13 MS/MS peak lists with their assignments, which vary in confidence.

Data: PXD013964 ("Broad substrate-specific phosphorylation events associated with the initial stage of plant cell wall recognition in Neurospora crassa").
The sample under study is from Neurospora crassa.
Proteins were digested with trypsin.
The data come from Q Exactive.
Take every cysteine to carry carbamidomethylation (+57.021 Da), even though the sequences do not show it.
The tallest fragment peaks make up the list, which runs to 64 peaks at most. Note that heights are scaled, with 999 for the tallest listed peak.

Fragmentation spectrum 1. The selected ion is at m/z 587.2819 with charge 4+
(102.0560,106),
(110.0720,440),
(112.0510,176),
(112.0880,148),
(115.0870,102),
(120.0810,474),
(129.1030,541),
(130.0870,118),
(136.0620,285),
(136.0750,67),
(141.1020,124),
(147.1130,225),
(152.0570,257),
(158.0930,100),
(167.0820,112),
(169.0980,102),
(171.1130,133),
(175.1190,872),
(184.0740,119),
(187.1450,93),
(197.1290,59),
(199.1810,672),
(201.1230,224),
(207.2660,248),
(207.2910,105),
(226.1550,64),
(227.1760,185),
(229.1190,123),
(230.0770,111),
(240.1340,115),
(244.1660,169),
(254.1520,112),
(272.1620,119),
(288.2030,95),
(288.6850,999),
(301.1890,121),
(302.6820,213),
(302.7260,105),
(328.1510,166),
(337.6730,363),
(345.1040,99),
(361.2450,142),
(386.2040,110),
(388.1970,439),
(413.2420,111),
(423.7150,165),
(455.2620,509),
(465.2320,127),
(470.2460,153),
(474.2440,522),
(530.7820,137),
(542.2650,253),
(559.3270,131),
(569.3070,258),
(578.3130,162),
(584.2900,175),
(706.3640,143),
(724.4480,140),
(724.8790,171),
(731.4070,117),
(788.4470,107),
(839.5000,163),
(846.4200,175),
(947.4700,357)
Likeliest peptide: none found

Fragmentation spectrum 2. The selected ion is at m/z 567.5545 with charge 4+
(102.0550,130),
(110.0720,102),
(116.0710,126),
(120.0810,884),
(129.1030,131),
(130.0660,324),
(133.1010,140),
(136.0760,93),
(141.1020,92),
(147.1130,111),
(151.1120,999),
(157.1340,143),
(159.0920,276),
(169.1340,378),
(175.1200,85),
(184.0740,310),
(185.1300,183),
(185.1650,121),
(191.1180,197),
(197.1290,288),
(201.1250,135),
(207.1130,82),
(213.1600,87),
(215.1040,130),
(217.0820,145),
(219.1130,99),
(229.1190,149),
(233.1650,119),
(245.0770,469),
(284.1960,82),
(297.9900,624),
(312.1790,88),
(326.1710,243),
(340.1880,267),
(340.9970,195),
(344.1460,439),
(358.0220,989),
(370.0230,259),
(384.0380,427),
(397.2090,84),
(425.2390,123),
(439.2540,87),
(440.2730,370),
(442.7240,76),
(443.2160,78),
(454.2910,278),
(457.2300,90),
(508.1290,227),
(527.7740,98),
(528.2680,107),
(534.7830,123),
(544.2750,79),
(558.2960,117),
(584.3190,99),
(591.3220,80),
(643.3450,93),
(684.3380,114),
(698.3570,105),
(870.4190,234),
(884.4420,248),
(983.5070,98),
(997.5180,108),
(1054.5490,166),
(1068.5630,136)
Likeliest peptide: LFPQSKNHFLAIRM(ox)DGTFK isolated at M+1
Estimated confidence: 75%
Other candidates: another sequence or form [25%]
Interpreted peaks: 110.0720 (imm H), 120.0810 (imm F), 129.1030 (y1-H2O), 147.1130 (y1), 233.1650 (a2), 527.7740 (y9^2+), 584.3190 (y10^2+), 870.4190 (y7), 983.5070 (y8), 1054.5490 (y9)

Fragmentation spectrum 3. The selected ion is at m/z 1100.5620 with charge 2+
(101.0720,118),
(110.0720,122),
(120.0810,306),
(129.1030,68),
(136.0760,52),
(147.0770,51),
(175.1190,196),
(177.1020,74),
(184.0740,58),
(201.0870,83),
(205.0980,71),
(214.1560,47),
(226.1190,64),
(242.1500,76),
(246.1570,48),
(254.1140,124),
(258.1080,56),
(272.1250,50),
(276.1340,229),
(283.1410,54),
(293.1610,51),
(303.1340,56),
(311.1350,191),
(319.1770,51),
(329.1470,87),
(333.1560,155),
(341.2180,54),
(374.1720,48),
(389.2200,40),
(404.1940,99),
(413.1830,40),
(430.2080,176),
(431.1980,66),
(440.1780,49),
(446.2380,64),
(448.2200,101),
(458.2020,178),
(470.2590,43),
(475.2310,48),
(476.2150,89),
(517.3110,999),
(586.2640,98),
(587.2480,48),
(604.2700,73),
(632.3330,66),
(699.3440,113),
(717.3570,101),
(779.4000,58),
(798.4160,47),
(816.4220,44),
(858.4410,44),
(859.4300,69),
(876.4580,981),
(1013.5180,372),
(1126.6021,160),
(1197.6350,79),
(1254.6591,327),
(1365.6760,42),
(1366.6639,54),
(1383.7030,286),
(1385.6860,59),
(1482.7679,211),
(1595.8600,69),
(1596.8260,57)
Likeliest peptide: EAAGFQLVEGALHPFDGTLAR isolated at M+1
Estimated confidence: 99%
Interpreted peaks: 101.0720 (imm Q), 110.0720 (imm H), 120.0810 (imm F), 175.1190 (y1), 177.1020 (internal GF-CO), 201.0870 (b2), 205.0980 (internal GF), 214.1560 (internal QL-CO), 242.1500 (internal QL), 246.1570 (y2), 254.1140 (b3-H2O), 258.1080 (internal EGA), 272.1250 (b3), 276.1340 (internal FQ), 311.1350 (b4-H2O), 329.1470 (b4), 333.1560 (internal GFQ), 341.2180 (internal QLV), 389.2200 (internal FQL), 404.1940 (internal AGFQ), 446.2380 (internal GFQL), 448.2200 (a5), 458.2020 (b5-H2O), 470.2590 (internal QLVE), 476.2150 (b5), 517.3110 (y5), 586.2640 (b6-H2O), 587.2480 (b6-NH3), 604.2700 (b6), 632.3330 (y6), 699.3440 (b7-H2O), 717.3570 (b7), 779.4000 (y7), 816.4220 (b8), 858.4410 (y8-H2O), 859.4300 (y8-NH3), 876.4580 (y8), 1013.5180 (y9), 1126.6021 (y10), 1197.6350 (y11), 1254.6591 (y12), 1365.6760 (y13-H2O), 1366.6639 (y13-NH3), 1383.7030 (y13), 1482.7679 (y14), 1595.8600 (y15)

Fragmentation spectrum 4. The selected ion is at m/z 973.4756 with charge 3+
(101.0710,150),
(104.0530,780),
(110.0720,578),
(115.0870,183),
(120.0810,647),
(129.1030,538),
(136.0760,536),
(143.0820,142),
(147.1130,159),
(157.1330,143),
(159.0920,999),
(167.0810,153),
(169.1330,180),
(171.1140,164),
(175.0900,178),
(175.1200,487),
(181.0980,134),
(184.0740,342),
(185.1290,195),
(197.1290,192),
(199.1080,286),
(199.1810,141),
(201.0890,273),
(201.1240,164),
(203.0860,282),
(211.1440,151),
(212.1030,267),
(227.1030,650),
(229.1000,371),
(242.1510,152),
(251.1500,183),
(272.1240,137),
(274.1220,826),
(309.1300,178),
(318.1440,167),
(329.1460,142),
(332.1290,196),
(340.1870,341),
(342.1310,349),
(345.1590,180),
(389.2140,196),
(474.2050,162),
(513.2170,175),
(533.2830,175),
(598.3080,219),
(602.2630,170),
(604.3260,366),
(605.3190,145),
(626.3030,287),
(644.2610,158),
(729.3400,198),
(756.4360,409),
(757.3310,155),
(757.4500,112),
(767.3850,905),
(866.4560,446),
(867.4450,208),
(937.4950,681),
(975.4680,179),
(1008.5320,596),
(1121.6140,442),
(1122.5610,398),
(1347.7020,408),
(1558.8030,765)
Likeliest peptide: AAMAEQMGFGNHLPNPELAAVYATWAR isolated at M+2
Estimated confidence: 95%
Interpreted peaks: 101.0710 (imm Q), 104.0530 (imm M), 110.0720 (imm H), 115.0870 (a2), 120.0810 (imm F), 136.0760 (imm Y), 143.0820 (b2), 157.1330 (internal LA-CO), 159.0920 (imm W), 171.1140 (internal AV), 175.0900 (internal AM-CO), 175.1200 (y1), 185.1290 (internal LA), 199.1080 (internal PE-CO), 201.0890 (internal AE), 203.0860 (internal AM), 211.1440 (internal LP), 212.1030 (internal PN), 227.1030 (internal PE), 242.1510 (internal AAV), 251.1500 (internal HL), 274.1220 (b3), 309.1300 (internal GNH), 329.1460 (internal AEQ), 332.1290 (internal MAE), 340.1870 (internal PEL), 345.1590 (b4), 474.2050 (b5), 533.2830 (y4), 602.2630 (b6), 604.3260 (y5), 767.3850 (y6), 866.4560 (y7), 937.4950 (y8), 1008.5320 (y9), 1121.6140 (y10), 1347.7020 (y12), 1558.8030 (y14)

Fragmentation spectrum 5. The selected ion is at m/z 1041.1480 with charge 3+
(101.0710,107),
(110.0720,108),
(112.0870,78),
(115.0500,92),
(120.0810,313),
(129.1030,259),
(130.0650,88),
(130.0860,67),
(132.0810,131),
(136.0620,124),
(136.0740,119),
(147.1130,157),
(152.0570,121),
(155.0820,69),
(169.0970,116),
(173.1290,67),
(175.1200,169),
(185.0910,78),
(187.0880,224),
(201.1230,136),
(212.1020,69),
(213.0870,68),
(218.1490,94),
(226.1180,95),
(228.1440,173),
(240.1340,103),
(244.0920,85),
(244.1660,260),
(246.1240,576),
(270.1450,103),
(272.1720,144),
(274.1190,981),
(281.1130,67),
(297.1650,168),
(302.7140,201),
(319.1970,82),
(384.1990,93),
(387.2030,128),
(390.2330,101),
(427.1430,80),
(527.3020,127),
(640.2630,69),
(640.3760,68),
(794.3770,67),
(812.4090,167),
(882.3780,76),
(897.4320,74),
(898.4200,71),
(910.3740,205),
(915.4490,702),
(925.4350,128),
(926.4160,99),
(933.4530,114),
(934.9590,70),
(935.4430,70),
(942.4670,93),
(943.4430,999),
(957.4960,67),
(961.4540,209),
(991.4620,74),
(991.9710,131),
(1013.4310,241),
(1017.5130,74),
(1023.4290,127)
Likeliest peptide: SWLSDQTNSTLSSVASSAS(ph)SSTTDLHATAK isolated at M+1
Estimated confidence: 15%
Other candidates: SWLSDQTNSTLSSVASSASS(ph)STTDLHATAK isolated at M+1 [15%]; SWLSDQTNSTLSSVASS(ph)ASSSTTDLHATAK isolated at M+1 [15%]; SWLSDQTNSTLSSVASSASSS(ph)TTDLHATAK isolated at M+1 [10%]; another sequence or form [45%]
These differ only in where the modification sits.
Interpreted peaks under the best match: 101.0710 (imm Q), 110.0720 (imm H), 129.1030 (y1-H2O), 130.0860 (y1-NH3), 147.1130 (y1), 201.1230 (y2-NH3), 218.1490 (y2), 246.1240 (a2), 274.1190 (b2), 319.1970 (y3), 387.2030 (b3), 390.2330 (y4), 640.3760 (y6), 957.4960 (y9), 991.9710 (y20-H2O^2+)

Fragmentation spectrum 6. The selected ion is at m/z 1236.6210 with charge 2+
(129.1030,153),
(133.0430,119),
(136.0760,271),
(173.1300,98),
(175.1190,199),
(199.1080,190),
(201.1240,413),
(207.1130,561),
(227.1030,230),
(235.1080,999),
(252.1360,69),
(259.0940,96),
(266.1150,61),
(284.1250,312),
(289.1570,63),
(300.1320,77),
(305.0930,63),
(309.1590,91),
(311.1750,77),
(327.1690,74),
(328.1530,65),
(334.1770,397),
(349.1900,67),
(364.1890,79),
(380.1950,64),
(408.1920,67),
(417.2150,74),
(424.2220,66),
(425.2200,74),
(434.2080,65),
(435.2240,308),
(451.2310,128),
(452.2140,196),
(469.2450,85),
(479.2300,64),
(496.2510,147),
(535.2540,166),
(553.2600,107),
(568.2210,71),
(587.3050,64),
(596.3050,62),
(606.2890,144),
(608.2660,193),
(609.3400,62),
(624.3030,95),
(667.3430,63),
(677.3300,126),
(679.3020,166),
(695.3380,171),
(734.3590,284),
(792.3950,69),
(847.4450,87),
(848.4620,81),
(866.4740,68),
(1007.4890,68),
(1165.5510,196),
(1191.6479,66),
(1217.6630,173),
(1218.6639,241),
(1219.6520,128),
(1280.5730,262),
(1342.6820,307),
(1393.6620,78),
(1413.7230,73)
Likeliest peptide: AYVTPEGPATAAPVNNALKESLEE isolated at M+1
Estimated confidence: 90%
Interpreted peaks: 136.0760 (imm Y), 207.1130 (a2), 235.1080 (b2), 259.0940 (y2-H2O), 266.1150 (internal PEG-H2O), 284.1250 (internal PEG), 300.1320 (internal NNA), 327.1690 (internal GPAT), 328.1530 (internal TPE), 334.1770 (b3), 364.1890 (internal YVT), 417.2150 (b4-H2O), 435.2240 (b4), 452.2140 (internal PEGPA), 496.2510 (internal PVNNA), 553.2600 (internal PEGPAT), 609.3400 (internal PVNNAL), 734.3590 (y6), 847.4450 (y7), 1342.6820 (y12), 1413.7230 (y13)

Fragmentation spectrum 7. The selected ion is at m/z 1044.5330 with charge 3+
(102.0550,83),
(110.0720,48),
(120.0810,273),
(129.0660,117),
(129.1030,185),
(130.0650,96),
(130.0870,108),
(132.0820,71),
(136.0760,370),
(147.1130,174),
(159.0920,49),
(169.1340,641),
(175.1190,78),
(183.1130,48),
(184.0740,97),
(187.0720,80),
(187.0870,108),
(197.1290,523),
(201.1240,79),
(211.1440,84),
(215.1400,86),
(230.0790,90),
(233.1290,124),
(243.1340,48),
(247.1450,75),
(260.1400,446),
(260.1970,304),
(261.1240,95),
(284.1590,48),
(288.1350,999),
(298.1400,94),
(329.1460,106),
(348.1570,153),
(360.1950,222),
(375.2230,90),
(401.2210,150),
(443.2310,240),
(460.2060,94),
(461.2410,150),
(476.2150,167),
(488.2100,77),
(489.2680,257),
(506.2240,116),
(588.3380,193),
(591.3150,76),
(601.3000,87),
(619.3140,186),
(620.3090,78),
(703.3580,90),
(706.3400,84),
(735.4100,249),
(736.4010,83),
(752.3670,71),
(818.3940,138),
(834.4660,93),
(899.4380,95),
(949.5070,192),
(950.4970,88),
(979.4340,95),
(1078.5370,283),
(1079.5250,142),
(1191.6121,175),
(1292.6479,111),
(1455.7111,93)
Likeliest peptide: TWLPYSSALSSGEVPVYTLEDVFVNDIK isolated at M+2
Estimated confidence: 99%
Interpreted peaks: 102.0550 (imm E), 120.0810 (imm F), 129.1030 (y1-H2O), 130.0870 (y1-NH3), 136.0760 (imm Y), 147.1130 (y1), 159.0920 (imm W), 169.1340 (internal VP-CO), 183.1130 (internal LS-H2O), 187.0720 (internal GE), 197.1290 (internal VP), 201.1240 (internal LS), 211.1440 (internal LP), 215.1400 (internal TL), 230.0790 (internal ND), 233.1290 (internal PY-CO), 243.1340 (internal LE), 247.1450 (internal VF), 260.1400 (a2), 260.1970 (y2), 261.1240 (internal PY), 288.1350 (b2), 329.1460 (internal VND), 348.1570 (internal PYS), 360.1950 (internal PVY), 375.2230 (y3), 401.2210 (b3), 461.2410 (internal LPYS), 476.2150 (internal FVND), 489.2680 (y4), 506.2240 (internal PYSSA), 588.3380 (y5), 735.4100 (y6), 834.4660 (y7), 949.5070 (y8), 1078.5370 (y9), 1191.6121 (y10), 1292.6479 (y11), 1455.7111 (y12)

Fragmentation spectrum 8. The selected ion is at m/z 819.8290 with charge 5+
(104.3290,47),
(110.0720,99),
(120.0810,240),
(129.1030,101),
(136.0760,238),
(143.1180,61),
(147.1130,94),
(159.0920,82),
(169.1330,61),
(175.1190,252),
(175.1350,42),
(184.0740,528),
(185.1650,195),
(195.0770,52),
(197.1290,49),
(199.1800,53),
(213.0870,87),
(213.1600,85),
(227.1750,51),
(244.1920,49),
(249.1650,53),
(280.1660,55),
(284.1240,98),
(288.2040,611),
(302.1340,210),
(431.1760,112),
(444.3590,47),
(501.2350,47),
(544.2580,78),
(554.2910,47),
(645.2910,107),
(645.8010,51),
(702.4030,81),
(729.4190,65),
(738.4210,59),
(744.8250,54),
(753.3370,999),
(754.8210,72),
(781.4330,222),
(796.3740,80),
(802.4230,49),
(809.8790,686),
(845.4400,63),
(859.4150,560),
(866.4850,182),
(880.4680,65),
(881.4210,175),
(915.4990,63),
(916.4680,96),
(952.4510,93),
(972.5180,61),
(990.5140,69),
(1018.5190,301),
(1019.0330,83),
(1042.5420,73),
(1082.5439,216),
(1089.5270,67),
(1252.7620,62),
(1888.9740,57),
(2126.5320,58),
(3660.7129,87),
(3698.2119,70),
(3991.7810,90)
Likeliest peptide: RYFADLDAHAETDIVIVGAGSCGLSAAYVLSTLRPDLR isolated at M+2
Estimated confidence: 90%
Interpreted peaks: 110.0720 (imm H), 120.0810 (imm F), 136.0760 (imm Y), 175.1190 (y1), 185.1650 (internal IV-CO), 213.0870 (internal PD), 213.1600 (internal IV), 284.1240 (internal AET-H2O), 288.2040 (y2), 302.1340 (internal AET), 645.2910 (b11^2+), 702.4030 (y12^2+), 729.4190 (y13-NH3^2+), 744.8250 (b13-NH3^2+), 753.3370 (b13^2+), 781.4330 (y14^2+), 809.8790 (b14^2+), 859.4150 (b15^2+), 866.4850 (y16^2+), 881.4210 (b7), 952.4510 (b8), 1018.5190 (y19^2+), 1082.5439 (y21^2+), 1089.5270 (b9)

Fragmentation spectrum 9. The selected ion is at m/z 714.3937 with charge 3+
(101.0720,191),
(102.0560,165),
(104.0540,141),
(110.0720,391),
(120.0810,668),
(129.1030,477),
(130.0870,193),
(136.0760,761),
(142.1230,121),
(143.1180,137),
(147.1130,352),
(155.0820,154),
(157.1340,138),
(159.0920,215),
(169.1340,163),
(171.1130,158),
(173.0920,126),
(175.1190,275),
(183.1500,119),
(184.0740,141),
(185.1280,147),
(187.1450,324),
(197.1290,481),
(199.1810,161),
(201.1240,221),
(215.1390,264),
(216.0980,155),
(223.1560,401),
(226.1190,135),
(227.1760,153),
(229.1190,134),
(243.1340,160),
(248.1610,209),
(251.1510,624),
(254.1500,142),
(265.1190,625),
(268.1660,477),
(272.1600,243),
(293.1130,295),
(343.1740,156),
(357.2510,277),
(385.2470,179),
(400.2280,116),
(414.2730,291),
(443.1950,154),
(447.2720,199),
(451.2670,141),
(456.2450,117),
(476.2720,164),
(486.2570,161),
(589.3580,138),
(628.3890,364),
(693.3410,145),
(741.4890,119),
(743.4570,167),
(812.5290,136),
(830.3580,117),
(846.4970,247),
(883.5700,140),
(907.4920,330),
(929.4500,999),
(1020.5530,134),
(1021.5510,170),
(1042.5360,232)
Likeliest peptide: GELGKDDDVLSQAALTLGPLK isolated at M+1
Estimated confidence: 90%
Interpreted peaks: 101.0720 (imm Q), 102.0560 (imm E), 129.1030 (y1-H2O), 130.0870 (y1-NH3), 147.1130 (y1), 272.1600 (a3), 357.2510 (y3), 414.2730 (y4), 741.4890 (y7), 812.5290 (y8), 830.3580 (b8), 883.5700 (y9)

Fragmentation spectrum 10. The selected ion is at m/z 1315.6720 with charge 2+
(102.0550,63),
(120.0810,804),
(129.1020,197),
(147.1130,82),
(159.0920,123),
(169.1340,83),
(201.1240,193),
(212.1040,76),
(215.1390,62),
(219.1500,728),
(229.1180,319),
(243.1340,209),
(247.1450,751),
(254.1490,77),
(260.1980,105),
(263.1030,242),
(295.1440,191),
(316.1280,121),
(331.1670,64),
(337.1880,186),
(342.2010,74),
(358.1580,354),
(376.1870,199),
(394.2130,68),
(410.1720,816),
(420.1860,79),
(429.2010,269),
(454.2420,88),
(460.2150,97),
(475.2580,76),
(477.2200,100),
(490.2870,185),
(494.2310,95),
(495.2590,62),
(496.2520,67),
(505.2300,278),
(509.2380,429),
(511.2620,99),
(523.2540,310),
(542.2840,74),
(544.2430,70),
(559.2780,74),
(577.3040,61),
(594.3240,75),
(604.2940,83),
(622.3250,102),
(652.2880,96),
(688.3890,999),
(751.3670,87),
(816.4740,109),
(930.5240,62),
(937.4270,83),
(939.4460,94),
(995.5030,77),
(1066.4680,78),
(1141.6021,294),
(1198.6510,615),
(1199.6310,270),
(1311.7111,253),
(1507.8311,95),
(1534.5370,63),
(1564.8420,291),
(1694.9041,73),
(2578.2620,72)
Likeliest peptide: VFFDLEWEGPVLGPNNKPTSE(me)IK
Estimated confidence: 90%
Interpreted peaks: 102.0550 (imm E), 120.0810 (imm F), 129.1020 (y1-H2O), 147.1130 (y1), 159.0920 (imm W), 201.1240 (internal DL-CO), 212.1040 (internal PN), 215.1390 (internal LE-CO), 219.1500 (a2), 229.1180 (internal DL), 243.1340 (internal LE), 247.1450 (b2), 254.1490 (internal GPV), 260.1980 (y2), 263.1030 (internal FD), 295.1440 (internal FF), 316.1280 (internal EW), 358.1580 (internal DLE), 376.1870 (internal FDL), 394.2130 (b3), 410.1720 (internal FFD), 429.2010 (internal PTSE(me)), 454.2420 (internal PNNK), 490.2870 (y4), 505.2300 (internal FDLE), 509.2380 (b4), 523.2540 (internal FFDL), 542.2840 (internal PTSE(me)I), 544.2430 (internal DLEW), 594.3240 (a5), 622.3250 (b5), 688.3890 (y6), 751.3670 (b6), 816.4740 (y7), 930.5240 (y8), 937.4270 (b7), 1066.4680 (b8), 1141.6021 (y10), 1198.6510 (y11), 1311.7111 (y12), 1507.8311 (y14), 1564.8420 (y15)

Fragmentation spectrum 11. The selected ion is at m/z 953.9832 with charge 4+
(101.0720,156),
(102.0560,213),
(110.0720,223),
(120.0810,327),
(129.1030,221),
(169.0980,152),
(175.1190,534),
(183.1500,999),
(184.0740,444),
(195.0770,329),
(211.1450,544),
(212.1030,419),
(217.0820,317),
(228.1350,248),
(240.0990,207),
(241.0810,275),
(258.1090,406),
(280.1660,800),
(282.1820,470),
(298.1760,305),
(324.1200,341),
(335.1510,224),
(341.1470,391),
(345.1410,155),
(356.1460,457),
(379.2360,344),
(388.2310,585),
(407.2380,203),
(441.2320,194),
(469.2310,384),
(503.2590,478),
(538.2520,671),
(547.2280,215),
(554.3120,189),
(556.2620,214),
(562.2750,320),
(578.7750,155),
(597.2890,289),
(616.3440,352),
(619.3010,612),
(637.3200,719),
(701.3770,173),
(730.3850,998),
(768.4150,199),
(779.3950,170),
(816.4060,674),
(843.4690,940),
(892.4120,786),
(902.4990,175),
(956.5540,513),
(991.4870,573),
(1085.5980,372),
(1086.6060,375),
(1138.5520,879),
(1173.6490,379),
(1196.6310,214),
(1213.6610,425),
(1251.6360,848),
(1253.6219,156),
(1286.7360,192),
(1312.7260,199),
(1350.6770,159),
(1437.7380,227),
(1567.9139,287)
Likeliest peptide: GVIHFFDPSSSASEQPIAAEDLSLVQEILNLDNVR isolated at M+2
Estimated confidence: 75%
Other candidates: GVIHFFDPSSSASEQ(deam)PIAAEDLSLVQEILNLDNVR isolated at M+1 [10%]
A deamidated peptide is hard to tell from a heavier isotope of the unmodified one.
Interpreted peaks under the best match: 101.0720 (imm Q), 102.0560 (imm E), 110.0720 (imm H), 120.0810 (imm F), 129.1030 (a2), 175.1190 (y1), 282.1820 (internal PIA), 345.1410 (internal SEQ), 388.2310 (y3), 407.2380 (b4), 503.2590 (y4), 547.2280 (internal HFFD), 554.3120 (b5), 578.7750 (b11-H2O^2+), 597.2890 (internal PIAAED), 616.3440 (y5), 701.3770 (b6), 730.3850 (y6), 816.4060 (b7), 843.4690 (y7), 956.5540 (y8), 1085.5980 (y9), 1086.6060 (y9 M+1), 1196.6310 (y10-NH3), 1213.6610 (y10), 1312.7260 (y11)

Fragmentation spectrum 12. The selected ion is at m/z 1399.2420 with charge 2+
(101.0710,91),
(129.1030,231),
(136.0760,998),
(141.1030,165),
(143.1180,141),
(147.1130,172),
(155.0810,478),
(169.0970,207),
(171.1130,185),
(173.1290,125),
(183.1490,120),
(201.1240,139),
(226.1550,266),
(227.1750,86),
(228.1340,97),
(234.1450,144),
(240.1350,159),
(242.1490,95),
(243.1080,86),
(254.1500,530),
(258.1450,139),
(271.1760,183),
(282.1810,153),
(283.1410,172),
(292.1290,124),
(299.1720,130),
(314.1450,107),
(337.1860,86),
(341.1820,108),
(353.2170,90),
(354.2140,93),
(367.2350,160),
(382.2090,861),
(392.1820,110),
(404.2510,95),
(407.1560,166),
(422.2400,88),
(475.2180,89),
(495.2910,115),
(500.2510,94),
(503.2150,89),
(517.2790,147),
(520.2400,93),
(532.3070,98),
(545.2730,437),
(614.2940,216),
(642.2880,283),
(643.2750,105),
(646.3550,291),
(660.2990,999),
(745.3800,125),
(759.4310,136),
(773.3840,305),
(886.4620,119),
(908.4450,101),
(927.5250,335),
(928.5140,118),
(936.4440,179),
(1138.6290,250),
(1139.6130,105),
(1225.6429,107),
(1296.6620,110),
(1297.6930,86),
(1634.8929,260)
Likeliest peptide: LLPGVQYDIYPAGIASPNPALNQAVSK isolated at M+1
Estimated confidence: 75%
Other candidates: LLPGVQ(deam)YDIYPAGIASPNPALNQAVSK [5%]; another sequence or form [20%]
Interpreted peaks under the best match: 101.0710 (imm Q), 129.1030 (y1-H2O), 136.0760 (imm Y), 147.1130 (y1), 227.1750 (b2), 234.1450 (y2), 240.1350 (internal AVS-H2O), 242.1490 (internal AGI), 254.1500 (internal PGV), 258.1450 (internal AVS), 282.1810 (internal PAL), 283.1410 (internal NPA), 299.1720 (internal ALN), 314.1450 (internal NQA), 367.2350 (internal LPGV), 382.2090 (internal PGVQ), 392.1820 (internal YDI), 404.2510 (y4), 407.1560 (internal QYD), 520.2400 (internal QYDI), 532.3070 (y5), 545.2730 (internal PGVQY), 646.3550 (y6), 660.2990 (internal PGVQYD), 759.4310 (y7), 886.4620 (b8), 927.5250 (y9), 1138.6290 (y11), 1225.6429 (y12), 1634.8929 (y17)

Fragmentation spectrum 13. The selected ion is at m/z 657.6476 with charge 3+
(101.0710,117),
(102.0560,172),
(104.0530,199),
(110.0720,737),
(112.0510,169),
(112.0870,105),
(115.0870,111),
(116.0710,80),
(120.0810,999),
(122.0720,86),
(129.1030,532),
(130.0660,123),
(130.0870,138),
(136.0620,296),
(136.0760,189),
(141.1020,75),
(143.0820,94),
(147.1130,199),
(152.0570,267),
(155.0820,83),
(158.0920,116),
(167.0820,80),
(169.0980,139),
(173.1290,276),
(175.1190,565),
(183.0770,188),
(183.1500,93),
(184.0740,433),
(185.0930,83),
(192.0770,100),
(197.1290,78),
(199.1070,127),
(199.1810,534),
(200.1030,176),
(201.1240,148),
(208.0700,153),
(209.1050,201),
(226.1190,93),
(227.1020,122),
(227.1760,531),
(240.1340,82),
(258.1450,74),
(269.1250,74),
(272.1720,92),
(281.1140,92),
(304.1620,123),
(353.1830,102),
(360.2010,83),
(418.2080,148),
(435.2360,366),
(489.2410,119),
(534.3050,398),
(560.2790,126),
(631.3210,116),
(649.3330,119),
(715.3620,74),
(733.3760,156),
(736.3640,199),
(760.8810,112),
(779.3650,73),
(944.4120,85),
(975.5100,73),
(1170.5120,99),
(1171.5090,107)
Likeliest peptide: AQS(ph)WIDTINKTEGGLEK isolated at M+1
Estimated confidence: 65%
Other candidates: AQSWIDT(ph)INKTEGGLEK isolated at M+1 [25%]
These differ only in where the modification sits.
Interpreted peaks under the best match: 101.0710 (imm Q), 102.0560 (imm E), 129.1030 (y1-H2O), 130.0660 (y2-NH3^2+), 130.0870 (y1-NH3), 147.1130 (y1), 183.0770 (b2-NH3), 200.1030 (b2), 258.1450 (y2-H2O), 269.1250 (b3-H3PO4), 715.3620 (y7-H2O), 733.3760 (y7), 975.5100 (y9)